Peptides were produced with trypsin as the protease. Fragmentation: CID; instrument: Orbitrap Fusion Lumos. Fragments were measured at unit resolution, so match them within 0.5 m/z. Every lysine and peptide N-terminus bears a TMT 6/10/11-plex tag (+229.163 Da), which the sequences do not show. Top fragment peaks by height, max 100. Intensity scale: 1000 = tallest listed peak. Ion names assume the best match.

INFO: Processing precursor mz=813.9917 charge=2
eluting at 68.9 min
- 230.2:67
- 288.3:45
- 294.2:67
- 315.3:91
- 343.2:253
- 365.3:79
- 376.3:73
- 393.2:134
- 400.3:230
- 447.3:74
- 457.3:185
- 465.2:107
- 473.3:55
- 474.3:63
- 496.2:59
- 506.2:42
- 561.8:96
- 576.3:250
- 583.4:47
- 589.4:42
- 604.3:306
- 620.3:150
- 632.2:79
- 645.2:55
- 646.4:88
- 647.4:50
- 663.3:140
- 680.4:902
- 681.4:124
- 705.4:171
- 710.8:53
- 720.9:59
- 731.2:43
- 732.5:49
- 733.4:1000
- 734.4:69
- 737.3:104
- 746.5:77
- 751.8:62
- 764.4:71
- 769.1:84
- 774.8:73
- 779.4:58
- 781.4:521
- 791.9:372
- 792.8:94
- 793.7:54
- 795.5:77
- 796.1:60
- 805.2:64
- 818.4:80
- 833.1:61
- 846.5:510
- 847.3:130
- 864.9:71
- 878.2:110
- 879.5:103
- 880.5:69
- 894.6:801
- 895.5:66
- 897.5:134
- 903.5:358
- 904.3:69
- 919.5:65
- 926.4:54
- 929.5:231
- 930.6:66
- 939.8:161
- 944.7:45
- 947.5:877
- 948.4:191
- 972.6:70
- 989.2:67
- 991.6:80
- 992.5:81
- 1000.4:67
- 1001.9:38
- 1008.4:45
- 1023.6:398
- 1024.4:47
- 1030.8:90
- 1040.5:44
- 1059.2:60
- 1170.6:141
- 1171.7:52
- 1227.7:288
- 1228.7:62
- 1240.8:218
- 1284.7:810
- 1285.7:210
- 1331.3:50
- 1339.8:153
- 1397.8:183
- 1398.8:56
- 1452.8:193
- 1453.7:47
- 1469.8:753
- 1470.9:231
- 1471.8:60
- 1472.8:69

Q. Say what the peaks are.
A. y2 = 288.3, y5 = 583.4, y6 = 680.4, y7 = 781.4, y8 = 894.6, y9 = 1023.6, y10 = 1170.6, y11 = 1227.7, y12 = 1284.7, b1 = 343.2, b2 = 400.3, b3 = 457.3, b4 = 604.3, b5 = 733.4, b6 = 846.5, b7 = 947.5, b10 = 1240.8, b11 = 1339.8, b12 = 1452.8, y7-NH3 = 764.4, b7-H2O = 929.5, a1 = 315.3, a4 = 576.3, a5 = 705.4, a7 = 919.5, y6+i = 681.4, b5+i = 734.4, b6+i = 847.3, y8+i = 895.5, b7-H2O+i = 930.6, b7+i = 948.4, y9+i = 1024.4, y10+i = 1171.7, y11+i = 1228.7, y12+i = 1285.7, b12+i = 1453.7

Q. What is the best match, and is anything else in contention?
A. LGGFEITPPVVLR, very high, 99%

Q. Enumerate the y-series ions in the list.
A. y2, y5, y6, y7, y8, y9, y10, y11 and y12.

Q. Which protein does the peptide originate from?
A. Nucleophosmin (NPM1, P06748), residues 89 to 101.

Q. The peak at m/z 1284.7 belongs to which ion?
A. m/z 1284.7 is assigned as y12, that is, the last 12 residues (GGFEITPPVVLR), charge 1+.

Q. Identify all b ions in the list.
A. b1, b2, b3, b4, b5, b6, b7, b10, b11 and b12.